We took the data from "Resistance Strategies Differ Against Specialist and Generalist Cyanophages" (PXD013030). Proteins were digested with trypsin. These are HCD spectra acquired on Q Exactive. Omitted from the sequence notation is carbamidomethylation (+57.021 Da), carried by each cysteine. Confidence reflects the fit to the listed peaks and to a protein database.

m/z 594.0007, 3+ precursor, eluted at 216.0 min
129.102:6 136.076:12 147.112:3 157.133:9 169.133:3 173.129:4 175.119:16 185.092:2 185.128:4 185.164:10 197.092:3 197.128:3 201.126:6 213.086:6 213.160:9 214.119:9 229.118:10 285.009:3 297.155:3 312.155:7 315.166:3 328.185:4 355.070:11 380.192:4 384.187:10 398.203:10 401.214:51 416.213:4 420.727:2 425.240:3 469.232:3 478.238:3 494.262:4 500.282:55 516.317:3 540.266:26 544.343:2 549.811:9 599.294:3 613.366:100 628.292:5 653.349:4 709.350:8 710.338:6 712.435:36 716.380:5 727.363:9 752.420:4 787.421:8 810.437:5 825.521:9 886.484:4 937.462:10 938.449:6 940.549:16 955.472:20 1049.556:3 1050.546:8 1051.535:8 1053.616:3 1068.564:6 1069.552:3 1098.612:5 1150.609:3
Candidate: VNTTPDVLDLVLVPER
How sure: 0.99
Precursor mass error: +1.4 ppm
Backbone bonds with an ion: 12 of 15
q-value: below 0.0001
Observed mass: 1778.980 Da
Stretches of unproven order: V1-N2, P5-D6, P14-E15
Peak identities:
129.102 6 unassigned
136.076 12 unassigned
147.112 3 unassigned
157.133 9 unassigned
169.133 3 int. VP-CO
173.129 4 unassigned
175.119 16 y_1
185.092 2 int. PD-CO
185.128 4 unassigned
185.164 10 int. VL-CO
197.092 3 b_2-NH3
197.128 3 int. VP
201.126 6 unassigned
213.086 6 int. PD
213.160 9 int. VL
214.119 9 b_2
229.118 10 int. LD
285.009 3 unassigned
297.155 3 b_3-H2O
312.155 7 int. PDV
315.166 3 b_3
328.185 4 int. DVL
355.070 11 unassigned
380.192 4 unassigned
384.187 10 y_3-NH3
398.203 10 b_4-H2O
401.214 51 y_3
416.213 4 b_4
420.727 2 unassigned
425.240 3 int. PDVL
469.232 3 unassigned
478.238 3 unassigned
494.262 4 unassigned
500.282 55 y_4
516.317 3 unassigned
540.266 26 int. PDVLD
544.343 2 unassigned
549.811 9 unassigned
599.294 3 unassigned
613.366 100 y_5
628.292 5 b_6
653.349 4 int. PDVLDL
709.350 8 b_7-H2O
710.338 6 b_7-NH3
712.435 36 y_6
716.380 5 unassigned
727.363 9 b_7
752.420 4 unassigned
787.421 8 unassigned
810.437 5 unassigned
825.521 9 y_7
886.484 4 unassigned
937.462 10 b_9-H2O
938.449 6 b_9-NH3
940.549 16 y_8
955.472 20 b_9
1049.556 3 unassigned
1050.546 8 b_10-H2O
1051.535 8 b_10-NH3
1053.616 3 unassigned
1068.564 6 b_10
1069.552 3 unassigned
1098.612 5 unassigned
1150.609 3 unassigned